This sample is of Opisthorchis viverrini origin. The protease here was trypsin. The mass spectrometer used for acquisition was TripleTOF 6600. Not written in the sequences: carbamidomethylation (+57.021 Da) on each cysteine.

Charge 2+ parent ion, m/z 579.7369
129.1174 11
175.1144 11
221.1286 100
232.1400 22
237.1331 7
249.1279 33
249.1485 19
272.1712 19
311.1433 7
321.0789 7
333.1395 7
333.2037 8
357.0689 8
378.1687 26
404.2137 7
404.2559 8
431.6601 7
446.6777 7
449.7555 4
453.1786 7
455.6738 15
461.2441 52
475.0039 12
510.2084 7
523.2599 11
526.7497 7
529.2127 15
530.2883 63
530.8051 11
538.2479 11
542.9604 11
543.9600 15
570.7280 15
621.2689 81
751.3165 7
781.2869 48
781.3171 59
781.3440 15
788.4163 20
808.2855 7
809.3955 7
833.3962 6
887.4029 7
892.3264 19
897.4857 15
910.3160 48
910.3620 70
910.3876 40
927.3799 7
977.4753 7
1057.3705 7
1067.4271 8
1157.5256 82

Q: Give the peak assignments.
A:
| m/z | ion |
|---|---|
| 232.1400 | y2+ |
| 461.2441 | y5+ |
| 621.2689 | y6+ |
| 311.1433 | y6++ |
| 781.3171 | y7+ |
| 910.3620 | y8+ |
| 455.6738 | y8++ |
| 529.2127 | y9++ |
| 249.1279 | b2+ |
| 378.1687 | b3+ |
| 892.3264 | y8-H2O+ |
| 446.6777 | y8-H2O++ |
| 808.2855 | b7-H2O+ |
| 221.1286 | a2+ |
| 570.7280 | p-H2O++ |

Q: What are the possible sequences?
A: TFECCGATGR
Assignment confidence: 99%
Next best: none close

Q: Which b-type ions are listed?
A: b2 and b3.

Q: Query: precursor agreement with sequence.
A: theoretical_mz=579.7370; error=-0.1 ppm.

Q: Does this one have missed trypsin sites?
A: The peptide contains none.

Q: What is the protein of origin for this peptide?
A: Tetraspanin family protein (X801_10037, A0A1S8WIB9), residues 108 to 117.